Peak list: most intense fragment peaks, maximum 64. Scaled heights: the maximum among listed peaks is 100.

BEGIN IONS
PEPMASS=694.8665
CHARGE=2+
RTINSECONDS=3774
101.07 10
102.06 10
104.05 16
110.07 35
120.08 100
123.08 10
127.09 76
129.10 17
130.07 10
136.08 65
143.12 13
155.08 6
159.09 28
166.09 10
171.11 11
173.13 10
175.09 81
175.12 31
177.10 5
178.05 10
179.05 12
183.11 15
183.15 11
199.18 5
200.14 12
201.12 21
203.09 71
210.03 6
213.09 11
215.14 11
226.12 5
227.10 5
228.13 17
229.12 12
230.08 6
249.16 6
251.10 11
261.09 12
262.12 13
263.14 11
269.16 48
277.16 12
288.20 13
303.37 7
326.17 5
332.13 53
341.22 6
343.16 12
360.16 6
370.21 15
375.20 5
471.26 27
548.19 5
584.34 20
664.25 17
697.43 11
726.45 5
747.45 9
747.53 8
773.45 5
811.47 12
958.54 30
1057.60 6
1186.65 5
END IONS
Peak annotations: 269.16 y2 +HI, 370.21 y3 +T, 471.26 y4 +T, 584.34 y5 +L, 697.43 y6 +L, 811.47 y7 +N, 958.54 y8 +F, 1057.60 y9 +V, 1186.65 y10 +E, 203.09 b2 +AM, 332.13 b3 +E, 175.09 a2, 200.14 internal NL-CO, 201.12 internal EV-CO, 215.14 internal LT, 228.13 internal NL, 229.12 internal EV, 261.09 internal ME, 262.12 internal FN, 341.22 internal NLL, 360.16 internal MEV, 375.20 internal FNL, 102.06 imm(E), 104.05 imm(M), 110.07 imm(H), 120.08 imm(F)
Candidates, best first:
* AMEVFNLLTTHI, confident
Modified residues: none | Formula: C63H101N15O18S | Calculated mass: 1387.7170 Da | Intensity explained: 56% | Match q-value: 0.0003 | Measured neutral mass: 1387.718 Da | Order not shown by the fragments: A1-M2, H11-I12

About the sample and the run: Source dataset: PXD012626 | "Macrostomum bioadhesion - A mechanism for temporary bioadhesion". Material from Macrostomum lignano was analysed. Sample details: strain: DV1; material: tail tissue; extract: deglycosylated. The peptides result from digestion with trypsin. Note that the data were acquired on Q Exactive with HCD fragmentation.